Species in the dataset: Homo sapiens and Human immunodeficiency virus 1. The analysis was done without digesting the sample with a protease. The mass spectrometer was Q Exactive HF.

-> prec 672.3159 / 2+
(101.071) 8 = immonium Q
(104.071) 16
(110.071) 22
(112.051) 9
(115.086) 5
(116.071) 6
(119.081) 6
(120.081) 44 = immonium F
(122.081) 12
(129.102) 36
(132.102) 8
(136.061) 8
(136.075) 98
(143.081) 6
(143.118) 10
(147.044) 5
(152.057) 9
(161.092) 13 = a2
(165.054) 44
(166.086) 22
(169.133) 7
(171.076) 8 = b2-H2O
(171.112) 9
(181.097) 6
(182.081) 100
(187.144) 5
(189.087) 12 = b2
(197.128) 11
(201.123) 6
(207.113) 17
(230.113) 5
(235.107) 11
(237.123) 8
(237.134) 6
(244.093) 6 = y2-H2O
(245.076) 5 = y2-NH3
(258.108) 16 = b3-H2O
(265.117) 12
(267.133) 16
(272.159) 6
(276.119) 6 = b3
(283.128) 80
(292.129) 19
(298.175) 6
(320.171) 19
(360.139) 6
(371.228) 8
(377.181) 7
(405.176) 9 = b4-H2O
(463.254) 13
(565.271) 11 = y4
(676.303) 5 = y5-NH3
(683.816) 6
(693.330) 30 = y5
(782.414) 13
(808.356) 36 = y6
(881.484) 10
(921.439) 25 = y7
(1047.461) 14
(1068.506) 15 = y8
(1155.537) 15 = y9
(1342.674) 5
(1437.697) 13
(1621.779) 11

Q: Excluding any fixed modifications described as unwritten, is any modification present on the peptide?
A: No, nothing to report.

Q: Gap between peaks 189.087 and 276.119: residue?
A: The spacing of 87.032 matches serine (S), whose residue mass is 87.032.

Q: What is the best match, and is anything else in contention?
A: TSSFLDQRFQD [0.99]

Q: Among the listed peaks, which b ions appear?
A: b2 and b3.

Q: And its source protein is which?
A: Endothelin-converting enzyme 1 (ECE1, P42892, Homo sapiens), residues 402 to 412.

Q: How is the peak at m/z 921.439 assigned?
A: That's y7 at m/z 921.439, in other words the last 7 residues (LDQRFQD), charge 1+.